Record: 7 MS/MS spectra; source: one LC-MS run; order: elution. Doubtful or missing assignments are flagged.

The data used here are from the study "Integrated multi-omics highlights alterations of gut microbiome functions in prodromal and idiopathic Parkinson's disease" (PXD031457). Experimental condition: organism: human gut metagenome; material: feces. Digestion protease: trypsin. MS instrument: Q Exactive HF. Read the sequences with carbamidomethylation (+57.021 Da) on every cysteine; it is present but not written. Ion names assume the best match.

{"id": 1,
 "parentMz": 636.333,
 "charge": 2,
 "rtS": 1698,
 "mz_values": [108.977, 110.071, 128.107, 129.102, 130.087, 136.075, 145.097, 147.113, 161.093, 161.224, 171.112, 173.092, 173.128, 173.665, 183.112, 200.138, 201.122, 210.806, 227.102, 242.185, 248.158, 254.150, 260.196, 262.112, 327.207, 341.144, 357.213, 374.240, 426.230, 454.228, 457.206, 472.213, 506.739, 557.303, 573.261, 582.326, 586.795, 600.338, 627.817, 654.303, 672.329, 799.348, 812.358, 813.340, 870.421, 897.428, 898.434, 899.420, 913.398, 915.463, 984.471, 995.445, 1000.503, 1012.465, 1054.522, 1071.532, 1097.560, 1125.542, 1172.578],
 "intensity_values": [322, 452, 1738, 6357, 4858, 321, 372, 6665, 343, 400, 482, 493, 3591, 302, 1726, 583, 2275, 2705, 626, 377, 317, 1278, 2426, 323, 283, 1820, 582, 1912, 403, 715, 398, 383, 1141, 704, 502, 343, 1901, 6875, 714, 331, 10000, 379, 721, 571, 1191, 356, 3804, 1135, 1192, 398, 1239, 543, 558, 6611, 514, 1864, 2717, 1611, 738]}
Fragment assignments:
m/z 147.11: y(1)
m/z 260.20: y(2)
m/z 374.24: y(3)
m/z 600.34: y(5)
m/z 1000.50: y(8)
m/z 1071.53: y(9)
m/z 1172.58: y(10)
m/z 586.80: y(10)++
m/z 201.12: b(2)
m/z 557.30: b(5)
m/z 672.33: b(6)
m/z 898.43: b(8)
m/z 1012.47: b(9)
m/z 506.74: b(9)++
m/z 1125.54: b(10)
m/z 129.10: y(1)-H2O
m/z 130.09: y(1)-NH3
m/z 242.19: y(2)-H2O
m/z 357.21: y(3)-NH3
m/z 582.33: y(5)-H2O
m/z 1054.52: y(9)-NH3
m/z 183.11: b(2)-H2O
m/z 254.15: b(3)-H2O
m/z 995.45: b(9)-NH3
m/z 173.13: a(2)
m/z 984.47: a(9)
m/z 1097.56: a(10)
m/z 627.82: prec-NH3++
m/z 145.10: int TA-CO
m/z 173.09: int TA
m/z 227.10: int PE
m/z 341.14: int PEN
m/z 454.23: int PENL
m/z 472.21: int AERD
Matches:
* VTAERDPENLK (prob. 0.99)
Elemental formula: C53H90N16O20
Calculated monoisotopic mass: 1270.6517 Da
Matched intensity: 83%

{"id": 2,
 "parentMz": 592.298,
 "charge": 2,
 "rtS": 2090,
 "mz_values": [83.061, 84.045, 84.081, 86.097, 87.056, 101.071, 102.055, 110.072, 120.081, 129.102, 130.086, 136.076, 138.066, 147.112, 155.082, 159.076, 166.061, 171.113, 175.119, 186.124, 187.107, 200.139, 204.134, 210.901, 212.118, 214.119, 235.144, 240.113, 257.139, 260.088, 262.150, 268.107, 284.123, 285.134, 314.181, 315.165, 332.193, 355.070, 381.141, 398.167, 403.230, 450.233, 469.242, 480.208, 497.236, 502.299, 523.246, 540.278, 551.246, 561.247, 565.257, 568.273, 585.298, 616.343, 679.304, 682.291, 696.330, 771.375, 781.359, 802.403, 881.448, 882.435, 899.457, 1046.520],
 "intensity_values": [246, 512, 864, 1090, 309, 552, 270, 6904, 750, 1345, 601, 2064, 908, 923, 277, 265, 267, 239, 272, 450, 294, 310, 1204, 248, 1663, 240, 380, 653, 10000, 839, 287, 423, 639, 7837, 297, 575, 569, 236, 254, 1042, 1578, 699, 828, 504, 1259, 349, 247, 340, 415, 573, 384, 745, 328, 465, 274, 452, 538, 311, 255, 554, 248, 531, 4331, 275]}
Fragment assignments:
m/z 147.11: y(1)
m/z 204.13: y(2)
m/z 332.19: y(3)
m/z 403.23: y(4)
m/z 502.30: y(5)
m/z 616.34: y(6)
m/z 802.40: y(8)
m/z 899.46: y(9)
m/z 450.23: y(9)++
m/z 1046.52: y(10)
m/z 285.13: b(2)
m/z 682.29: b(6)
m/z 781.36: b(7)
m/z 129.10: y(1)-H2O
m/z 130.09: y(1)-NH3
m/z 186.12: y(2)-H2O
m/z 187.11: y(2)-NH3
m/z 314.18: y(3)-H2O
m/z 315.17: y(3)-NH3
m/z 881.45: y(9)-H2O
m/z 882.44: y(9)-NH3
m/z 257.14: a(2)
m/z 155.08: int PG
m/z 171.11: int VA
m/z 214.12: int NV
m/z 284.12: int PGE
m/z 398.17: int PGEN
m/z 497.24: int PGENV
m/z 568.27: int PGENVA
m/z 84.05: E-H2O immonium
m/z 84.08: K-NH3 immonium
m/z 87.06: N immonium
m/z 101.07: Q immonium
m/z 102.06: E immonium
m/z 110.07: H immonium
m/z 120.08: F immonium
Matches:
* HFPGENVAQGK (prob. 0.99)
Elemental formula: C52H78N16O16
Calculated monoisotopic mass: 1182.5782 Da
Matched intensity: 76%

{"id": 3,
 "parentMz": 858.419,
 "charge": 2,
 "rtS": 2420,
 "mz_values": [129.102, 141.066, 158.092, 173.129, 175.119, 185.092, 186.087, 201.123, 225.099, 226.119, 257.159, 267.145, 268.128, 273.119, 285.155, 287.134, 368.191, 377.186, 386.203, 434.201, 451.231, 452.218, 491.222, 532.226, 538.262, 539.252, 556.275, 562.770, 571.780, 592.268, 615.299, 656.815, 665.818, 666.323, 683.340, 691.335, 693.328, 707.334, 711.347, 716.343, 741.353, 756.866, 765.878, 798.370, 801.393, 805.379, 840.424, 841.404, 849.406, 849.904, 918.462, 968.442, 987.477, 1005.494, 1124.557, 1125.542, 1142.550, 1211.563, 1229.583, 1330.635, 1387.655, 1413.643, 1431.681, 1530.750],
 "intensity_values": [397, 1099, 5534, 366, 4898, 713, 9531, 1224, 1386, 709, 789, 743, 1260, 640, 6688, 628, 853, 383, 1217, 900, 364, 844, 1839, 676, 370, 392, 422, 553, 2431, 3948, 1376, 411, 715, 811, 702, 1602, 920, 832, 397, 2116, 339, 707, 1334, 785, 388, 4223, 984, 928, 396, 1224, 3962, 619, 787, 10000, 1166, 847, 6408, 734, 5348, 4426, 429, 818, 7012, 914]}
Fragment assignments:
m/z 175.12: y(1)
m/z 434.20: y(4)
m/z 491.22: y(5)
m/z 592.27: y(6)
m/z 691.34: y(7)
m/z 805.38: y(8)
m/z 918.46: y(9)
m/z 1005.49: y(10)
m/z 1142.55: y(11)
m/z 571.78: y(11)++
m/z 1229.58: y(12)
m/z 615.30: y(12)++
m/z 1330.64: y(13)
m/z 665.82: y(13)++
m/z 1431.68: y(14)
m/z 716.34: y(14)++
m/z 1530.75: y(15)
m/z 765.88: y(15)++
m/z 801.39: y(16)++
m/z 186.09: b(2)
m/z 285.16: b(3)
m/z 386.20: b(4)
m/z 711.35: b(7)
m/z 798.37: b(8)
m/z 273.12: y(2)-NH3
m/z 987.48: y(10)-H2O
m/z 562.77: y(11)-H2O++
m/z 656.82: y(13)-H2O++
m/z 707.33: y(14)-H2O++
m/z 756.87: y(15)-H2O++
m/z 267.15: b(3)-H2O
m/z 268.13: b(3)-NH3
m/z 368.19: b(4)-H2O
m/z 556.28: b(6)-H2O
m/z 693.33: b(7)-H2O
m/z 158.09: a(2)
m/z 257.16: a(3)
m/z 849.41: prec-H2O++
m/z 849.90: prec-NH3++
m/z 173.13: int VT-CO
m/z 201.12: int VT
m/z 225.10: int SH
m/z 666.32: y(13)++ iso1
Matches:
* NAVTTSHSLNVTGGSDR (prob. 0.99)
Elemental formula: C68H114N24O28
Calculated monoisotopic mass: 1714.8234 Da
Matched intensity: 88%

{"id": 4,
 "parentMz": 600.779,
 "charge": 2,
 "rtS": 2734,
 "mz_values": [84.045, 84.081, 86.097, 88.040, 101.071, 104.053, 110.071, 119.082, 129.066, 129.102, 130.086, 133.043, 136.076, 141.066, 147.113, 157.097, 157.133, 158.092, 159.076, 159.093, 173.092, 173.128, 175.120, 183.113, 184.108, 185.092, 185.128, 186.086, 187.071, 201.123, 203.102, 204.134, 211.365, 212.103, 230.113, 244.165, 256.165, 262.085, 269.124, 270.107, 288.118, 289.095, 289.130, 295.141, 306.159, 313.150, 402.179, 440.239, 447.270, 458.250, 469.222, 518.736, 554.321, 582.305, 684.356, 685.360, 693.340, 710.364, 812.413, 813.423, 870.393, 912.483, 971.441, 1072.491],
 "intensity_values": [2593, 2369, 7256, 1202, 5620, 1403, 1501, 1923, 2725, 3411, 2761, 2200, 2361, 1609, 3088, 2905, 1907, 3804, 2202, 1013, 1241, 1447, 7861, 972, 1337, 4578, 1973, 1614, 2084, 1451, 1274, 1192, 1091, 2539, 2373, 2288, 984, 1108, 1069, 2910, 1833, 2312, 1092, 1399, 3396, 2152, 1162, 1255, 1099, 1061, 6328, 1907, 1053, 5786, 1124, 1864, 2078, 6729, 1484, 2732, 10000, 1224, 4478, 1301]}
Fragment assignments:
m/z 175.12: y(1)
m/z 306.16: y(2)
m/z 469.22: y(3)
m/z 582.31: y(4)
m/z 710.36: y(5)
m/z 870.39: y(6)
m/z 971.44: y(7)
m/z 1072.49: y(8)
m/z 129.07: b(2)
m/z 230.11: b(3)
m/z 158.09: y(1)-NH3
m/z 289.13: y(2)-NH3
m/z 693.34: y(5)-NH3
m/z 212.10: b(3)-H2O
m/z 313.15: b(4)-H2O
m/z 101.07: a(2)
m/z 173.09: int AT
m/z 185.09: int TT-H2O
m/z 203.10: int TT
m/z 262.09: int TC
m/z 289.10: int CQ
m/z 402.18: int CQL
m/z 84.05: Q-NH3 immonium
m/z 86.10: L/I immonium
m/z 104.05: M immonium
m/z 133.04: C(cam) immonium
m/z 136.08: Y immonium
m/z 159.09: y(1)-NH3 iso1
Matches:
* GATTCQLYMR (prob. 0.75)
* GATTCQIYMR (prob. 0.20)
I/L variants: identical fragment masses.

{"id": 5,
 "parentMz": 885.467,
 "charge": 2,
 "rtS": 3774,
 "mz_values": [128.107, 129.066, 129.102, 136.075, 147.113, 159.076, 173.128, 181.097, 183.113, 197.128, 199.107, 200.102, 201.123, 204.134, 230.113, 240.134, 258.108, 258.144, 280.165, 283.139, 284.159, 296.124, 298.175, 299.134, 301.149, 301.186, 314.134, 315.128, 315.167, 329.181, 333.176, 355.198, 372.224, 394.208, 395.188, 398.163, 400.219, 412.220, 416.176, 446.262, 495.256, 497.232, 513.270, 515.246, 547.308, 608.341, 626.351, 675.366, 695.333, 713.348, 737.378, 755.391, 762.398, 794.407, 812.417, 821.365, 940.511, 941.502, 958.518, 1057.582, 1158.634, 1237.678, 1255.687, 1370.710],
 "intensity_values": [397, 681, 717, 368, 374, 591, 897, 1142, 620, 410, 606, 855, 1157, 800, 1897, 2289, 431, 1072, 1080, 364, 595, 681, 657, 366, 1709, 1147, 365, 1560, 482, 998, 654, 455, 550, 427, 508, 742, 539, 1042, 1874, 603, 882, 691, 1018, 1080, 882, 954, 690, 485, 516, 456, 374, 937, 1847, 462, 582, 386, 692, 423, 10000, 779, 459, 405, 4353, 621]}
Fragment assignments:
m/z 147.11: y(1)
m/z 204.13: y(2)
m/z 333.18: y(3)
m/z 446.26: y(4)
m/z 547.31: y(5)
m/z 675.37: y(6)
m/z 762.40: y(7)
m/z 958.52: y(9)
m/z 1057.58: y(10)
m/z 1158.63: y(11)
m/z 1255.69: y(12)
m/z 1370.71: y(13)
m/z 201.12: b(2)
m/z 258.14: b(3)
m/z 329.18: b(4)
m/z 400.22: b(5)
m/z 515.25: b(6)
m/z 713.35: b(8)
m/z 812.42: b(9)
m/z 129.10: y(1)-H2O
m/z 315.17: y(3)-H2O
m/z 940.51: y(9)-H2O
m/z 1237.68: y(12)-H2O
m/z 183.11: b(2)-H2O
m/z 240.13: b(3)-H2O
m/z 497.23: b(6)-H2O
m/z 695.33: b(8)-H2O
m/z 794.41: b(9)-H2O
m/z 173.13: a(2)
m/z 301.19: a(4)
m/z 372.22: a(5)
m/z 129.07: int GA
m/z 159.08: int TG
m/z 181.10: int PT-H2O
m/z 197.13: int VP
m/z 199.11: int PT
m/z 200.10: int GAA
m/z 230.11: int QT
m/z 258.11: int AAD
m/z 280.17: int PTV-H2O
m/z 284.16: int PVS
m/z 296.12: int DPT-H2O
m/z 298.18: int PTV
m/z 301.15: int TGAA
m/z 314.13: int DPT
m/z 315.13: int GAAD
m/z 412.22: int PVSQ
m/z 513.27: int PVSQT
m/z 626.35: int PVSQTI
Matches:
* VTGAADPTVPVSQTIEGK (prob. 0.99)
Elemental formula: C76H128N20O28
Calculated monoisotopic mass: 1768.9207 Da
Matched intensity: 85%

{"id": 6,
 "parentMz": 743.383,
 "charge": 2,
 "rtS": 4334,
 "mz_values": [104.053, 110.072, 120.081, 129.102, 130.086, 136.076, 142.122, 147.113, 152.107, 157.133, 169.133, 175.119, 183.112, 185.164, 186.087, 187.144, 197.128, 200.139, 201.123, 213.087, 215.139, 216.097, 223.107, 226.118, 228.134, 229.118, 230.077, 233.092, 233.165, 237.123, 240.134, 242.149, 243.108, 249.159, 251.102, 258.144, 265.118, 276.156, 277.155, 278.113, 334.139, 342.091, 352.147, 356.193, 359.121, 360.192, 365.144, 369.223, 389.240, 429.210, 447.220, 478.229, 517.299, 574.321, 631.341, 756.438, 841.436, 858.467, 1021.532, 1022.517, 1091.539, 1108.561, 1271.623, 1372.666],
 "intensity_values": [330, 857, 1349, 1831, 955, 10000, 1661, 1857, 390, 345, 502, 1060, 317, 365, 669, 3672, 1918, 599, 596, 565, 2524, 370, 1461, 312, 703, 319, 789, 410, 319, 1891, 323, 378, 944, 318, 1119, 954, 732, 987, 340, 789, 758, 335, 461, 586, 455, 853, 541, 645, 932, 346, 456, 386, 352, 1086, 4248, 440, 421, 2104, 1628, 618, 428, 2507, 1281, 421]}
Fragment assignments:
m/z 147.11: y(1)
m/z 276.16: y(2)
m/z 389.24: y(3)
m/z 517.30: y(4)
m/z 574.32: y(5)
m/z 631.34: y(6)
m/z 858.47: y(8)
m/z 1021.53: y(9)
m/z 1108.56: y(10)
m/z 1271.62: y(11)
m/z 1372.67: y(12)
m/z 215.14: b(2)
m/z 129.10: y(1)-H2O
m/z 130.09: y(1)-NH3
m/z 258.14: y(2)-H2O
m/z 841.44: y(8)-NH3
m/z 1091.54: y(10)-NH3
m/z 197.13: b(2)-H2O
m/z 360.19: b(3)-H2O
m/z 447.22: b(4)-H2O
m/z 187.14: a(2)
m/z 186.09: int GQ
m/z 200.14: int NL-CO
m/z 223.11: int YS-CO
m/z 228.13: int NL
m/z 233.09: int YS-H2O
m/z 237.12: int TY-CO
m/z 242.15: int QL
m/z 243.11: int GGQ
m/z 251.10: int YS
m/z 265.12: int TY
m/z 278.11: int YN
m/z 356.19: int LGGQ
m/z 365.14: int SYN
m/z 478.23: int SYNL
m/z 136.08: Y immonium
Matches:
* ITYSYNLGGQLEK (prob. 0.99)
Elemental formula: C67H104N16O22
Calculated monoisotopic mass: 1484.7511 Da
Matched intensity: 77%

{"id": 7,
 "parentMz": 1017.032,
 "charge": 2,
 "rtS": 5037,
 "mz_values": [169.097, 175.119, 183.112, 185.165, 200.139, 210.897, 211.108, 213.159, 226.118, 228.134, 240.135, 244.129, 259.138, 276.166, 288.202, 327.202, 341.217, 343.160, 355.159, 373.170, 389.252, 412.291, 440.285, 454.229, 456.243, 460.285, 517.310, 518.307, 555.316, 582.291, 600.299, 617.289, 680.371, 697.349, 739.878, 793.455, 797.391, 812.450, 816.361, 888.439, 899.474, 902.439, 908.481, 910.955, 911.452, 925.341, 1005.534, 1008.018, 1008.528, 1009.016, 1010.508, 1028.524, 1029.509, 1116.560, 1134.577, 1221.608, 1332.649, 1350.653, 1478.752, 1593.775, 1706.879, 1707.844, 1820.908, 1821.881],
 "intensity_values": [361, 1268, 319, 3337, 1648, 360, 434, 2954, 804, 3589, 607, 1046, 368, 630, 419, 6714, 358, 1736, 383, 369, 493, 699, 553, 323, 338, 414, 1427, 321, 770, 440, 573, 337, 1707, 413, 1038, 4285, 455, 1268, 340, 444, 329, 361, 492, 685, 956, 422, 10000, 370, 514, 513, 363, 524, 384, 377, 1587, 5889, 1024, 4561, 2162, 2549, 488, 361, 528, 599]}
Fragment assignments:
m/z 175.12: y(1)
m/z 276.17: y(2)
m/z 389.25: y(3)
m/z 460.29: y(4)
m/z 517.31: y(5)
m/z 680.37: y(6)
m/z 793.46: y(7)
m/z 908.48: y(8)
m/z 1005.53: y(9)
m/z 1134.58: y(10)
m/z 1221.61: y(11)
m/z 1350.65: y(12)
m/z 1478.75: y(13)
m/z 739.88: y(13)++
m/z 1593.78: y(14)
m/z 797.39: y(14)++
m/z 1820.91: y(16)
m/z 910.96: y(16)++
m/z 213.16: b(2)
m/z 327.20: b(3)
m/z 440.29: b(4)
m/z 555.32: b(5)
m/z 812.45: b(7)
m/z 899.47: b(8)
m/z 1028.52: b(9)
m/z 259.14: y(2)-NH3
m/z 1116.56: y(10)-H2O
m/z 1332.65: y(12)-H2O
m/z 902.44: y(16)-NH3++
m/z 1010.51: b(9)-H2O
m/z 185.17: a(2)
m/z 412.29: a(4)
m/z 1008.02: prec-H2O++
m/z 200.14: int IN-CO
m/z 228.13: int IN
m/z 244.13: int DK
m/z 341.22: int INL
m/z 343.16: int NLD
m/z 355.16: int DKE-H2O
m/z 373.17: int DKE
m/z 456.24: int INLD
m/z 617.29: int PDIYGA
m/z 911.45: y(16)++ iso1
m/z 1008.53: prec-H2O++ iso1
Matches:
* VINLDKESEPDIYGAITR (prob. 0.99)
Elemental formula: C89H145N23O31
Calculated monoisotopic mass: 2032.0477 Da
Matched intensity: 89%